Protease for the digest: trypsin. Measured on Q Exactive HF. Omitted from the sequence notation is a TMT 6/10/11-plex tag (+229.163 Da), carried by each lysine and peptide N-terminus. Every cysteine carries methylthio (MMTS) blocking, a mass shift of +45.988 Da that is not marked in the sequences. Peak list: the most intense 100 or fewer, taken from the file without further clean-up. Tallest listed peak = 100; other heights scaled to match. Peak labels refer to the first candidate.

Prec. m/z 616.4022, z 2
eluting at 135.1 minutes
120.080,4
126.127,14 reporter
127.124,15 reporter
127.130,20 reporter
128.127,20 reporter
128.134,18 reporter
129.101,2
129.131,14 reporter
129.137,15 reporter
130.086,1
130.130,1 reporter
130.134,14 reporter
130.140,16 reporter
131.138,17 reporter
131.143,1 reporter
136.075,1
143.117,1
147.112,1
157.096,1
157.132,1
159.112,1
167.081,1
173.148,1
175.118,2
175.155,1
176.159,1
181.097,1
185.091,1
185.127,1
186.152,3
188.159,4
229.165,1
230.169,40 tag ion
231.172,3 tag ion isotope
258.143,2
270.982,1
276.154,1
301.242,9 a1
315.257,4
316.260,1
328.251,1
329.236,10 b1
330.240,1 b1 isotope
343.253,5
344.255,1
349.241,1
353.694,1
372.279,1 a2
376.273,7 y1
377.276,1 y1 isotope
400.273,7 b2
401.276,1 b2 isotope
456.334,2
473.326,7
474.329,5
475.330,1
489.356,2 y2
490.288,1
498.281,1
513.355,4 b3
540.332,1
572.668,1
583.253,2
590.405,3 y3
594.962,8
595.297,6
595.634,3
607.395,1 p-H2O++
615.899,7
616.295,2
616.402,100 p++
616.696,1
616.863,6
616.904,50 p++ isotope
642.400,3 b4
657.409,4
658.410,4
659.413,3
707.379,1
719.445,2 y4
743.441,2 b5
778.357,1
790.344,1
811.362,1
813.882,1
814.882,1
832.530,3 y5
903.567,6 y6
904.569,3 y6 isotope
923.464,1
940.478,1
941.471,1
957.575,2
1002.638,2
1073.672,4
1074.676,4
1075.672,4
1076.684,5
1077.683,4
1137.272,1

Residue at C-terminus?
K, that is, lysine.

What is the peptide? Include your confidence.
VALETLK
Confidence: 99%

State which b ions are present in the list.
b1, b2, b3, b4 and b5.